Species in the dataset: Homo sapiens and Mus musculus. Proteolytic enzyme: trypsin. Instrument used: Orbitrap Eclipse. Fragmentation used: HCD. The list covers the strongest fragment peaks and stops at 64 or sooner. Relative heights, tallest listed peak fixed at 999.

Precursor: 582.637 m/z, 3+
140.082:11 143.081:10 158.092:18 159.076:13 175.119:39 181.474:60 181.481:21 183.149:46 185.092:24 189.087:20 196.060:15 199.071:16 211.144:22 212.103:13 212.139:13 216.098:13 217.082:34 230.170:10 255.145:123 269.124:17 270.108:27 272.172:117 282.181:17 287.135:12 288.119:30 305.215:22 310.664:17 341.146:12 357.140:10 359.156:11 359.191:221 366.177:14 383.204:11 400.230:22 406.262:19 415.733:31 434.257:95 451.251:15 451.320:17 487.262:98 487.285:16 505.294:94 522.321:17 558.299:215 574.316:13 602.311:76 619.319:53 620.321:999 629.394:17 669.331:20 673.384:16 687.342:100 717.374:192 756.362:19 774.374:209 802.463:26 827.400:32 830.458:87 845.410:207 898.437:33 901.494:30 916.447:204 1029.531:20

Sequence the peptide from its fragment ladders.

Neutral mass 1744.889 Da (precursor m/z 582.637, 3+).

y-ion series, C-terminus onward, starting at 19.018 (water plus a proton):
y1 175.119: +156.101 = R
y2 272.172: +97.053 = P
y3 400.230: +128.058 = Q
y4 487.262: +87.032 = S
y5 558.299: +71.037 = A
y6 687.342: +129.043 = E
y7 774.374: +87.032 = S
y8 845.410: +71.036 = A
y9 916.447: +71.037 = A
y10 1029.531: +113.084 = L/I
Going from the last y ion to the whole peptide (MH+): 716.37 = an unresolved gap

b series, N-terminal end first, starting from the mass of a proton (1.007):
b1 434.257: +433.250 = E with the terminal +304.21
b2 505.294: +71.037 = A
b3 620.321: +115.027 = D
b4 717.374: +97.053 = P
b5 830.458: +113.084 = L/I
b6 901.494: +71.036 = A

Calculated mass 1744.892 Da; matched peptide [TMTpro]-EADPLAASEASQPR. Note that the steps do not separate L from I.

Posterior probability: 99%
Ion assignments: b3 = 620.321, y5 = 558.299, y7 = 774.374, y8 = 845.410, y9 = 916.447, b4 = 717.374, y2-17 = 255.145, y2 = 272.172, y6 = 687.342, y4 = 487.262, b1 = 434.257, b2 = 505.294, b5 = 830.458, b3-18 = 602.311, internal PL-28 = 183.149, y1 = 175.119, internal SE = 217.082, y9-18 = 898.437, y8-18 = 827.400, b6 = 901.494, internal ASE = 288.119, internal ASE-18 = 270.108, a5 = 802.463, internal PL = 211.144, cleaved tag = 305.215, y3 = 400.230, y10 = 1029.531, y6-18 = 669.331, internal SE-28 = 189.087, y7-18 = 756.362, a1 = 406.262, y1-17 = 158.092, internal ASQ-18 = 269.124, internal PLA = 282.181, b2-18 = 487.285, internal SE-18 = 199.071, internal AS = 159.076, internal SQ = 216.098, internal ASQ = 287.135, y3-17 = 383.204, internal AASE = 359.156, internal AA = 143.081